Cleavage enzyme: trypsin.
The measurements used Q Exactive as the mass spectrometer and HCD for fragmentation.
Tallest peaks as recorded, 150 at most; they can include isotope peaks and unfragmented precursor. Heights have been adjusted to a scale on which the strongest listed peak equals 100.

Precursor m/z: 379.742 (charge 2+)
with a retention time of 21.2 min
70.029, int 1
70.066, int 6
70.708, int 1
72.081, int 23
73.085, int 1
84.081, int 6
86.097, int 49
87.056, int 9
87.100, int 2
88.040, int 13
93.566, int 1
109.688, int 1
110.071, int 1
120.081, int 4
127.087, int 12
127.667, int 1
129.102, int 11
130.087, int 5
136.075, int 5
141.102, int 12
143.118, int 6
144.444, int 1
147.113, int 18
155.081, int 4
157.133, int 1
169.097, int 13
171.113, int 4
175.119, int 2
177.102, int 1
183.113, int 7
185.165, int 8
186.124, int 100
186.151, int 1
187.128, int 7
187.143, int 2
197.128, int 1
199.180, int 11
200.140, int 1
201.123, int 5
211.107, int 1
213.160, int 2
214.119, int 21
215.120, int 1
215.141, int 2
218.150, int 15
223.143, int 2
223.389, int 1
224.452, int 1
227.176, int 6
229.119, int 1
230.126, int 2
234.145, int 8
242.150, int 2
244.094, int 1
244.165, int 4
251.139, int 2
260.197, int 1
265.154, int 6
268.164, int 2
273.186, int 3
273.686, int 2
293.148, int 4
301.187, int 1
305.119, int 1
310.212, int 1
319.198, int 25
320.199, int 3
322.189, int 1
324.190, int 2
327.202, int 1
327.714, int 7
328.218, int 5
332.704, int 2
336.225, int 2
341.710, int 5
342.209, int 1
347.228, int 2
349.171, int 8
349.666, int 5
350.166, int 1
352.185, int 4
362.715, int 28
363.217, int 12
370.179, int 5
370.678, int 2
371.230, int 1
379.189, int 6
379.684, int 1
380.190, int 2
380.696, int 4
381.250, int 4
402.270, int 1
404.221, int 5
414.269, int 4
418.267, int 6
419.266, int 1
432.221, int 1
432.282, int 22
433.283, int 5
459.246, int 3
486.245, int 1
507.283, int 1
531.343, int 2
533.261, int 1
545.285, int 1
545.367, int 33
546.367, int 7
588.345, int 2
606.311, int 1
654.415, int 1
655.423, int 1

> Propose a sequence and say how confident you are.
1) NVLLTAK - 0.90

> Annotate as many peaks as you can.
* 147.11 = y1
* 218.15 = y2
* 319.20 = y3
* 432.28 = y4
* 545.37 = y5
* 273.19 = y5^2
* 214.12 = b2
* 327.20 = b3
* 129.10 = y1-18
* 130.09 = y1-17
* 200.14 = y2-18
* 201.12 = y2-17
* 301.19 = y3-18
* 414.27 = y4-18
* 87.06 = a1
* 186.12 = a2
* 371.23 = parent-17^2
* 185.17 = internal VL-28
* 187.14 = internal LT-28
* 197.13 = internal LT-18
* 199.18 = internal LL-28
* 213.16 = internal VL
* 215.14 = internal LT
* 227.18 = internal LL
* 72.08 = imm(V)
* 84.08 = imm(K-17)
* 86.10 = imm(L/I)
* 73.09 = imm(V) M+1
* 87.10 = imm(L/I) M+1
* 187.13 = a2 M+1
* 215.12 = b2 M+1
* 273.69 = y5^2 M+1
* 320.20 = y3 M+1
* 433.28 = y4 M+1
* 546.37 = y5 M+1

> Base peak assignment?
The ion at m/z 186.124 is a2, corresponding to the first 2 residues (NV), charge 1+, minus CO.

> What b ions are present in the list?
b2 and b3.

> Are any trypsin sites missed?
No site was missed.

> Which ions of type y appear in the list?
y1, y2, y3, y4 and y5.